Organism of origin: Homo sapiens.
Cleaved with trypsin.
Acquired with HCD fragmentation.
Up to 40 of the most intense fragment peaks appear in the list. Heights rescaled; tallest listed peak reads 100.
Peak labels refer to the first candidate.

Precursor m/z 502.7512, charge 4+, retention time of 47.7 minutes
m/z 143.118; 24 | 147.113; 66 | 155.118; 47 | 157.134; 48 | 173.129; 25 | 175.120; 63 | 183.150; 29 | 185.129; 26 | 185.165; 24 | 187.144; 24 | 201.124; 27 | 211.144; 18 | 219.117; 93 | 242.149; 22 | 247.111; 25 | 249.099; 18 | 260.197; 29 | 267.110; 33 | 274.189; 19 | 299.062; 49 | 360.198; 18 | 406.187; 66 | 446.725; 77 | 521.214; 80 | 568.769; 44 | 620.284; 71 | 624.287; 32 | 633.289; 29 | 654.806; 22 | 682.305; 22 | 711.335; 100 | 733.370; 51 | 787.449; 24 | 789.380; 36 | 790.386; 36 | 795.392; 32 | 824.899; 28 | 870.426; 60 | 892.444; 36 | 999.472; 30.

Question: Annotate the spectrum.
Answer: 175.120 (y1); 406.187 (y3); 521.214 (y4); 620.284 (y5); 733.370 (y6); 870.426 (y7); 999.472 (y8); 568.769 (y9^2); 633.289 (y10^2); 711.335 (y12^2); 789.380 (y14^2); 824.899 (y15^2); 247.111 (b2); 360.198 (b3); 624.287 (y10-18^2); 219.117 (a2); 157.134 (int. LA-28); 185.129 (int. LA); 242.149 (int. LAG); 249.099 (int. EH-18); 267.110 (int. EH)

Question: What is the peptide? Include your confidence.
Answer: M[Oxidation]VLAGVGVEHEHLVDC[Carbamidomethyl]AR
Assignment confidence: 99%

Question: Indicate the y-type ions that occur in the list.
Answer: y1, y3, y4, y5, y6, y7, y8, y9, y10, y12, y14 and y15.

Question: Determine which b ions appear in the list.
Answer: b2 and b3.